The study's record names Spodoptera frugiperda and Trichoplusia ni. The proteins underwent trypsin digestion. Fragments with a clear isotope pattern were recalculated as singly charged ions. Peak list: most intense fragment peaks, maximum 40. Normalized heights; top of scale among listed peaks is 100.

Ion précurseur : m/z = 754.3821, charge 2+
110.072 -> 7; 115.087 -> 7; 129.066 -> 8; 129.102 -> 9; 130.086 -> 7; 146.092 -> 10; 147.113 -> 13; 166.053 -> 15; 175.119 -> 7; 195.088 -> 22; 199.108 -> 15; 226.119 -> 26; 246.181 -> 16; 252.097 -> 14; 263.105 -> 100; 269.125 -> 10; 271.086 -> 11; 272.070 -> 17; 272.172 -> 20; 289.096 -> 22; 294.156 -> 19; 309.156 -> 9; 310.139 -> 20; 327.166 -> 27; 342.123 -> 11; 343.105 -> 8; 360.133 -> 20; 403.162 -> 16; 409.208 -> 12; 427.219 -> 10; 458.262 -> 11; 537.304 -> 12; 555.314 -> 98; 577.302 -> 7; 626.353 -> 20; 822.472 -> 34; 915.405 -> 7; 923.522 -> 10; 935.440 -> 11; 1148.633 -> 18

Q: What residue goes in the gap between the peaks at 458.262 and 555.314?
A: A residue mass of 97.053, that of proline (P), matches the observed gap of 97.052.

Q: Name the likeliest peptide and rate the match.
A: QC[Carbamidomethyl]APQTPVAPPDVK
Assignment confidence: confident, 99%

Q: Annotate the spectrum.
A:
ion	m/z
y1-H2O+	129.102
y1-NH3+	130.086
y1+	147.113
int. TP	199.108
int. PQ	226.119
y2+	246.181
b2-H2O+	271.086
b2-NH3+	272.070
b2+	289.096
int. PQT-H2O	309.156
int. PPD	310.139
int. PQT	327.166
b3-H2O+	342.123
b3-NH3+	343.105
b3+	360.133
int. PPDV	409.208
y4+	458.262
y5-H2O+	537.304
y5+	555.314
int. PVAPPD	577.302
y6+	626.353
y8+	822.472
y9+	923.522
b9-H2O+	935.440
y11+	1148.633